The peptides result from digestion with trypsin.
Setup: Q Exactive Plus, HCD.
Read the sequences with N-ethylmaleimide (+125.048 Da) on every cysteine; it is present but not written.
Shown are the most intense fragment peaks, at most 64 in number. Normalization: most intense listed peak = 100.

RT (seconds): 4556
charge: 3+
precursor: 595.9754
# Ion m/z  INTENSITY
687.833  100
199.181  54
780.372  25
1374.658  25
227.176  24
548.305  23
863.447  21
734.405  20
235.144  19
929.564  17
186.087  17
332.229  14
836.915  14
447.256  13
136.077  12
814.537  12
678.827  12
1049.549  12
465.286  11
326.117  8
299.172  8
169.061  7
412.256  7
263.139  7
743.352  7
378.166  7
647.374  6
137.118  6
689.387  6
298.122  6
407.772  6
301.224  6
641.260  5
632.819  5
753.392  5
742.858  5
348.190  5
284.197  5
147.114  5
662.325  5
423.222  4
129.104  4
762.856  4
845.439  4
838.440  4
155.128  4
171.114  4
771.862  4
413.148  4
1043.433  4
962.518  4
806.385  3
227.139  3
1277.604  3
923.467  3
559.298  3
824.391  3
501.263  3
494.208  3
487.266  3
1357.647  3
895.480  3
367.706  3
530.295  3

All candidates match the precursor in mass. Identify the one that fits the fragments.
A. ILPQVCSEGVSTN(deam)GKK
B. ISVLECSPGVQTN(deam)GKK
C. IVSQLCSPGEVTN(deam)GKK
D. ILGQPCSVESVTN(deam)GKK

ILGQPCSVESVTN(deam)GKK, candidate D. Counting the matched b and y ions gives 9 for A, 5 for B, 6 for C and 20 for D.

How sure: secure
Explained peaks: 147.114 is y1 | 332.229 is y3 | 447.256 is y4 | 548.305 is y5 | 647.374 is y6 | 734.405 is y7 | 367.706 is y7²⁺ | 863.447 is y8 | 962.518 is y9 | 1049.549 is y10 | 1277.604 is y11 | 1374.658 is y12 | 687.833 is y12²⁺ | 780.372 is y14²⁺ | 836.915 is y15²⁺ | 227.176 is b2 | 284.197 is b3 | 412.256 is b4 | 824.391 is b7 | 923.467 is b8 | 129.104 is y1-H2O | 530.295 is y5-H2O | 845.439 is y8-H2O | 423.222 is y8-H2O²⁺ | 678.827 is y12-H2O²⁺ | 742.858 is y13-H2O²⁺ | 743.352 is y13-NH3²⁺ | 771.862 is y14-NH3²⁺ | 806.385 is b7-H2O | 199.181 is a2 | 171.114 is internal LG | 186.087 is internal GQ | 298.122 is internal PC-CO | 299.172 is internal LGQ | 326.117 is internal PC | 413.148 is internal PCS | 641.260 is internal PCSVE